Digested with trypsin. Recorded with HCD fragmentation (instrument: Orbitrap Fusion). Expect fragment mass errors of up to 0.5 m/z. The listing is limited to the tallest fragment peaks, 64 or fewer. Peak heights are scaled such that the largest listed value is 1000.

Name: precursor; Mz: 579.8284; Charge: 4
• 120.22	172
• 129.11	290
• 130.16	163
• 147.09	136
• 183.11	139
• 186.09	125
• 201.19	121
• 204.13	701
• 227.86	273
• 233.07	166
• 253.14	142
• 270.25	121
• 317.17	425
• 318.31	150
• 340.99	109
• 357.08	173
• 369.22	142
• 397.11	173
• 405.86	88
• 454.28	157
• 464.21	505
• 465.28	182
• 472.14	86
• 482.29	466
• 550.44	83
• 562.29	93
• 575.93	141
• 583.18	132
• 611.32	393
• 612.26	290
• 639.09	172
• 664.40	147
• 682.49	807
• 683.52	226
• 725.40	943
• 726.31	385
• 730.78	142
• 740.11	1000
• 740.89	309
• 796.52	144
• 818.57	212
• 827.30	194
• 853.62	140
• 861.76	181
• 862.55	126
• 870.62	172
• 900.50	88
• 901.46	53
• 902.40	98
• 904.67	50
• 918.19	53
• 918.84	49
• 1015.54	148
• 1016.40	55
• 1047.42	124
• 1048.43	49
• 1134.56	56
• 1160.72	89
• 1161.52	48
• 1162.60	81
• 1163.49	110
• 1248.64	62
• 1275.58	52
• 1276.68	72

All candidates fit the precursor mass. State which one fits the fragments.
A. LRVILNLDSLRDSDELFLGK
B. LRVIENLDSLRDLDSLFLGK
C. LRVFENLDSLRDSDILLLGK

B, which is LRVIENLDSLRDLDSLFLGK.

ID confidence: 0.99
Fragment assignments: 129.11 y1-H2O, 147.09 y1, 186.09 y2-H2O, 204.13 y2, 253.14 b2-NH3, 270.25 b2, 317.17 y3, 369.22 b3, 454.28 a4, 464.21 y4, 482.29 b4, 611.32 b5, 639.09 y11^2, 664.40 y6, 682.49 y12^2, 725.40 b6, 726.31 b6 13C, 740.11 y13^2, 796.52 y14^2, 827.30 b14^2, 853.62 y15^2, 870.62 b15^2, 1163.49 y10, 1276.68 y11